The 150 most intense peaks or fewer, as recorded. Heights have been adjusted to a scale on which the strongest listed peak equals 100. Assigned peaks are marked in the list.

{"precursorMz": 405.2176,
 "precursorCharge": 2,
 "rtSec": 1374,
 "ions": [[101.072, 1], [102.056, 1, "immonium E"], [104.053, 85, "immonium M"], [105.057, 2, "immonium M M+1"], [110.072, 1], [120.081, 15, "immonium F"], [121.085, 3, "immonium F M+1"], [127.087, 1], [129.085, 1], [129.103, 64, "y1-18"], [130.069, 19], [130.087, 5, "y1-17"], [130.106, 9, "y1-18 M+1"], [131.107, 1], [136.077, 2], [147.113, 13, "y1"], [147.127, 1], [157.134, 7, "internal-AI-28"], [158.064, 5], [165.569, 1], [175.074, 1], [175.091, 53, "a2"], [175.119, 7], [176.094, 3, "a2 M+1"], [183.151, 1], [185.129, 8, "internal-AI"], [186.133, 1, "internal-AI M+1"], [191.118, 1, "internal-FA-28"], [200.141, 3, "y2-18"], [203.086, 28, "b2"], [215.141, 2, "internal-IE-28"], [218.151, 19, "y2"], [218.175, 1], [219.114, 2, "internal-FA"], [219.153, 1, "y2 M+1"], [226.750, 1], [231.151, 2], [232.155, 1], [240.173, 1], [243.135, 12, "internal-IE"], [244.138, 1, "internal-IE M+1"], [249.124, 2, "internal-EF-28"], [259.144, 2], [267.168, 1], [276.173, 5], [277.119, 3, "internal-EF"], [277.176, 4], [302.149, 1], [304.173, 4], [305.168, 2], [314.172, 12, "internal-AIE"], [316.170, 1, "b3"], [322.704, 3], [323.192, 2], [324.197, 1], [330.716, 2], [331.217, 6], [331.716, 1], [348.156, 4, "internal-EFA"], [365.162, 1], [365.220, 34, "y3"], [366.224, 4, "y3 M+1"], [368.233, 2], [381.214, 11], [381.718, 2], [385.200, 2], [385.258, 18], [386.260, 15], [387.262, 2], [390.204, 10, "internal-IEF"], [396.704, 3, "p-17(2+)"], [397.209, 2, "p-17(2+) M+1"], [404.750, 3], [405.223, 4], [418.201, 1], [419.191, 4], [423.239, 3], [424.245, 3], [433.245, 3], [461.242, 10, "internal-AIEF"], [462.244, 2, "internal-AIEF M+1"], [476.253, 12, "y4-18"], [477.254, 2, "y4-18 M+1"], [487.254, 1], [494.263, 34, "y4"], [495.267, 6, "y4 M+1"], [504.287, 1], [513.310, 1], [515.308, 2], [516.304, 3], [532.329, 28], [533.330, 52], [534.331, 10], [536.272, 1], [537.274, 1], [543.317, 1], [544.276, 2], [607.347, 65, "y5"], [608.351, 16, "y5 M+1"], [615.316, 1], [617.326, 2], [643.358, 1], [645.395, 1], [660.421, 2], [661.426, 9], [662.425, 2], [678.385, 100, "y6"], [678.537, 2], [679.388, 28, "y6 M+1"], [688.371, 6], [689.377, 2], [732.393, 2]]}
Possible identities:
1. MAIEFAK - 99%
Modified residues: none; Formula: C37H60N8O10S; Monoisotopic mass: 808.4153 Da; Error: +6.6 ppm; Bond coverage: 6 of 6; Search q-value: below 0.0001; From protein: H(2)-forming methylenetetrahydromethanopterin dehydrogenase related protein (hmdII, Q6LWJ3); Location: 35-41; Organism: Methanococcus maripaludis; Measured neutral mass: 808.421 Da

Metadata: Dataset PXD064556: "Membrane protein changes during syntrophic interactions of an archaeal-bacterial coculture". Organisms in this study: Nitratidesulfovibrio vulgaris str. Hildenborough and Methanococcus maripaludis S2. The sample: material: whole cells; medium: CCMA medium, anaerobic, 37 °C; time: stationary phase. Proteins were cut into peptides with trypsin. MS2 spectra: HCD, acquired on Orbitrap Exploris 480.